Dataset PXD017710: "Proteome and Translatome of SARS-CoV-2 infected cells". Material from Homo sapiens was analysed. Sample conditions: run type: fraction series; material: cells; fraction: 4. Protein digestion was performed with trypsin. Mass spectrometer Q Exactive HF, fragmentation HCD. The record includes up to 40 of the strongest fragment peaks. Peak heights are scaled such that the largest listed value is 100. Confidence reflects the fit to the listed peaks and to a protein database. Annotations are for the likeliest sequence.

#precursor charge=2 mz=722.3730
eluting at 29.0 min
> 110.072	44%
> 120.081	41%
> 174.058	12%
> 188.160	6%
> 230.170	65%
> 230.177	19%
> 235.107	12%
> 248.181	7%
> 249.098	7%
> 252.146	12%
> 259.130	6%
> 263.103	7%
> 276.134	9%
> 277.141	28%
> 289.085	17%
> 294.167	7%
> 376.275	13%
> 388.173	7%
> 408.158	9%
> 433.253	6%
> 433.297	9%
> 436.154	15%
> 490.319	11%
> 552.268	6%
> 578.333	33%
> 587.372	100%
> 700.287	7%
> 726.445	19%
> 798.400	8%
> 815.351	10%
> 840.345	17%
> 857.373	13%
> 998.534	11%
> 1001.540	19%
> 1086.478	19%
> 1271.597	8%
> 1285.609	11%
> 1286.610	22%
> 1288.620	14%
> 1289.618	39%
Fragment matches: 376.275 is y1; 433.297 is y2; 490.319 is y3; 587.372 is y4; 578.333 is y8(2+); 174.058 is b1; 289.085 is b2; 436.154 is b3; 857.373 is b6; 726.445 is y5-NH3; 840.345 is b6-NH3; 408.158 is a3; 235.107 is internal-DF-CO; 263.103 is internal-DF; 276.134 is internal-FQ; 294.167 is internal-HR; 110.072 is imm(H); 120.081 is imm(F); 230.170 is whole tag
Proposed sequence: (ac)-MDFQHRPGGK(tmt), probability 99%
Share of listed intensity explained: 62%; Backbone bonds with an ion: 7 of 9; Taxon: Homo sapiens; Precursor neutral mass: 1442.731 Da; Stretches of unproven order: Q4-R6